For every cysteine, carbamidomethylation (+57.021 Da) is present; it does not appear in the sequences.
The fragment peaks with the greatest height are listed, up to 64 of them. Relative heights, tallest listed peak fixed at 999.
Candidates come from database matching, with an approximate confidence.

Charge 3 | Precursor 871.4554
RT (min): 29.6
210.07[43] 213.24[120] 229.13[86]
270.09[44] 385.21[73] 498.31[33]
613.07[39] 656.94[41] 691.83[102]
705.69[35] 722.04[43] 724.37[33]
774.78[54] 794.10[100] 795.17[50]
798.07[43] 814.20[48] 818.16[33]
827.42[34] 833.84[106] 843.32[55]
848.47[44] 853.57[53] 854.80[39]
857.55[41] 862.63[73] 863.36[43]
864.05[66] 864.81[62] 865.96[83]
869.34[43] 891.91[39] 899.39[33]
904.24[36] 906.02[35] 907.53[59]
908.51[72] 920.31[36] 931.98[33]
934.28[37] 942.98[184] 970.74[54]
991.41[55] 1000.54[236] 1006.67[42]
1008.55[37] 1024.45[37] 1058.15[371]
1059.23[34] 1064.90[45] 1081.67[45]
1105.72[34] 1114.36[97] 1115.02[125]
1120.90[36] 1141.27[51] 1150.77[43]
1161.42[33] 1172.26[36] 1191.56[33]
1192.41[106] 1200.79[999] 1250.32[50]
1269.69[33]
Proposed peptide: LVGDLDDAQVDVERANGVASALEKK
Probability correct: 99%
Modifications: none; Elemental formula: C110H186N32O41; Theoretical neutral mass: 2611.3453 Da; Explained intensity: 54%; Source protein: Myosin-4 (unc-54, P02566); Protein positions: 1430-1454; Species: Caenorhabditis elegans; Residues whose order the peaks leave open: Q9-V10, D11-K25
Fragment matches:
210.07[43][unknown] 213.24[120][b2] 229.13[86][unknown]
270.09[44][b3] 385.21[73][b4] 498.31[33][b5]
613.07[39][unknown] 656.94[41][unknown] 691.83[102][unknown]
705.69[35][unknown] 722.04[43][unknown] 724.37[33][unknown]
774.78[54][unknown] 794.10[100][y15++] 795.17[50][unknown]
798.07[43][unknown] 814.20[48][unknown] 818.16[33][unknown]
827.42[34][unknown] 833.84[106][y24+++] 843.32[55][unknown]
848.47[44][unknown] 853.57[53][unknown] 854.80[39][unknown]
857.55[41][unknown] 862.63[73][unknown] 863.36[43][unknown]
864.05[66][unknown] 864.81[62][unknown] 865.96[83][unknown]
869.34[43][unknown] 891.91[39][unknown] 899.39[33][unknown]
904.24[36][unknown] 906.02[35][unknown] 907.53[59][y17++]
908.51[72][unknown] 920.31[36][unknown] 931.98[33][unknown]
934.28[37][unknown] 942.98[184][y18++] 970.74[54][unknown]
991.41[55][unknown] 1000.54[236][y19++] 1006.67[42][unknown]
1008.55[37][b10-H2O] 1024.45[37][unknown] 1058.15[371][y20++]
1059.23[34][unknown] 1064.90[45][unknown] 1081.67[45][unknown]
1105.72[34][unknown] 1114.36[97][unknown] 1115.02[125][y21++]
1120.90[36][unknown] 1141.27[51][unknown] 1150.77[43][unknown]
1161.42[33][unknown] 1172.26[36][y22++] 1191.56[33][unknown]
1192.41[106][y23-NH3++] 1200.79[999][y23++] 1250.32[50][y24++]
1269.69[33][unknown]

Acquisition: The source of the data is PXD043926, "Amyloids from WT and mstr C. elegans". Biological source: Caenorhabditis elegans. Cleavage enzyme: trypsin. Fragmentation was carried out by HCD, with Orbitrap Fusion Lumos as the instrument. Expect fragment mass errors of up to 0.5 m/z.